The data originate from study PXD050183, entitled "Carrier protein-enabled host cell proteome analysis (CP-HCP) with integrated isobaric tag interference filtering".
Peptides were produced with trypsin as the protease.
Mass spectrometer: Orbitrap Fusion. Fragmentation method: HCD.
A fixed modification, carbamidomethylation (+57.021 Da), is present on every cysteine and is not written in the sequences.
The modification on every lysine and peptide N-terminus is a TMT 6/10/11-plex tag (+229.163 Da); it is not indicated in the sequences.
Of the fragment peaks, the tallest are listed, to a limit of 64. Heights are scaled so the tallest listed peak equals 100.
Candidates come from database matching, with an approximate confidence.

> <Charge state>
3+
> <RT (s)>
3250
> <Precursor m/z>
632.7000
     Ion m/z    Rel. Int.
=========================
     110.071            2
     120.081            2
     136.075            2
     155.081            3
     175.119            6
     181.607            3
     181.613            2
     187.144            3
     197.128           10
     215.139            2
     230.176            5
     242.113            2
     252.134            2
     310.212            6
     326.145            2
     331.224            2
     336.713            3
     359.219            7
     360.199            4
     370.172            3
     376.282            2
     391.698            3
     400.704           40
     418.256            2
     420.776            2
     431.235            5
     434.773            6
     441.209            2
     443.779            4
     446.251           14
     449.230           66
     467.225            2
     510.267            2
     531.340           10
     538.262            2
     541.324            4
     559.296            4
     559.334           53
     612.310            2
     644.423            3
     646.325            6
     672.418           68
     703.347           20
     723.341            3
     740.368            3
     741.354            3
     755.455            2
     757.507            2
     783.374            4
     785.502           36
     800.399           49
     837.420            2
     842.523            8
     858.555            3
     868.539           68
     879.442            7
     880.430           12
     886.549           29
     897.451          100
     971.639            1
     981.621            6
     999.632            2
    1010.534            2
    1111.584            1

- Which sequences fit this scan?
  ESILLTIPPGSQAGQR (0.99)

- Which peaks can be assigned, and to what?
  155.081 PG internal, 175.119 y1+, 187.144 LT-CO internal, 197.128 LT-H2O internal, 215.139 LT internal, 242.113 PGS internal, 252.134 PPG internal, 360.199 y3+, 370.172 PGSQ internal, 391.698 y8-H2O++, 400.704 y8++, 431.235 y4+, 441.209 PGSQA internal, 449.230 y9++, 467.225 PPGSQ internal, 538.262 PPGSQA internal, 559.296 y5+, 646.325 y6+, 672.418 b4+, 703.347 y7+, 783.374 y8-NH3+, 785.502 b5+, 800.399 y8+, 858.555 a6+, 868.539 b6-H2O+, 879.442 y9-H2O+, 880.430 y9-NH3+, 886.549 b6+, 897.451 y9+, 971.639 a7+, 981.621 b7-H2O+, 999.632 b7+, 1010.534 y10+, 1111.584 y11+